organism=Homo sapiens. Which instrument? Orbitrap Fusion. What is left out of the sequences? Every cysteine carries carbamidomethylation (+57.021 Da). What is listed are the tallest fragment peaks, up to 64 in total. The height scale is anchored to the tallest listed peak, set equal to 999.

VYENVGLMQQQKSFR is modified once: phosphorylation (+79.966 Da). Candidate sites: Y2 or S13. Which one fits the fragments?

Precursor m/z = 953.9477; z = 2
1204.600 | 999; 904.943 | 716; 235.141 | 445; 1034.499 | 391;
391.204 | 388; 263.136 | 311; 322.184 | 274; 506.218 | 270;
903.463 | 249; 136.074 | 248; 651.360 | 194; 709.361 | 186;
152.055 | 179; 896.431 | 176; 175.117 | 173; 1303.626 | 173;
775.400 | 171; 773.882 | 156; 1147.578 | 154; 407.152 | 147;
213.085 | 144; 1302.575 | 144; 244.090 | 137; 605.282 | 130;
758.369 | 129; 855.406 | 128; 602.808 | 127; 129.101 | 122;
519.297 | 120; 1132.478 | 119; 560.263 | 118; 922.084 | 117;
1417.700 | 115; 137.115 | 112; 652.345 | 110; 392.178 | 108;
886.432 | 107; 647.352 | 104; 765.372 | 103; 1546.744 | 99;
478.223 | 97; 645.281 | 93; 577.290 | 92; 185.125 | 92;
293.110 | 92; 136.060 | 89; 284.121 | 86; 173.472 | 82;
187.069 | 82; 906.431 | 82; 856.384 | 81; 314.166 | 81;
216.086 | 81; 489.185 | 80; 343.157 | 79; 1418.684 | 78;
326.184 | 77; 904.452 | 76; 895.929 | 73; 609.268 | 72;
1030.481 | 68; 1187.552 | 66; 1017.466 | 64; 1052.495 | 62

Site = S13; peptide = VYENVGLMQQQKS[+79.9663]FR. Placement on S13 fits b2 at 263.136, b4 at 506.218 and y10 at 1302.575; placement on Y2 does not.

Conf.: 0.99
Labelled peaks: Y immonium = 136.074, y1 = 175.117, a2 = 235.141, int EN = 244.090, b2 = 263.136, int YE = 293.110, y2 = 322.184, int ENV = 343.157, y3-H3PO4 = 391.204, b3 = 392.178, int YEN = 407.152, a4 = 478.223, y3 = 489.185, b4 = 506.218, y4-H3PO4 = 519.297, a5 = 577.290, y10-H3PO4^2 = 602.808, b5 = 605.282, b6-NH3 = 645.281, y5-H3PO4 = 647.352, y11-H3PO4^2 = 652.345, y12-H3PO4^2 = 709.361, y12^2 = 758.369, y13-H3PO4^2 = 773.882, b7 = 775.400, y6-H2O = 855.406, y6-NH3 = 856.384, y7-H3PO4 = 903.463, y7-H3PO4+i = 904.452, prec-H3PO4^2 = 904.943, b8 = 906.431, b9-NH3 = 1017.466, b9 = 1034.499, y8 = 1132.478, y9-H3PO4 = 1147.578, y10-H3PO4 = 1204.600, y10 = 1302.575, y12-H3PO4 = 1417.700, b12 = 1418.684, y13-H3PO4 = 1546.744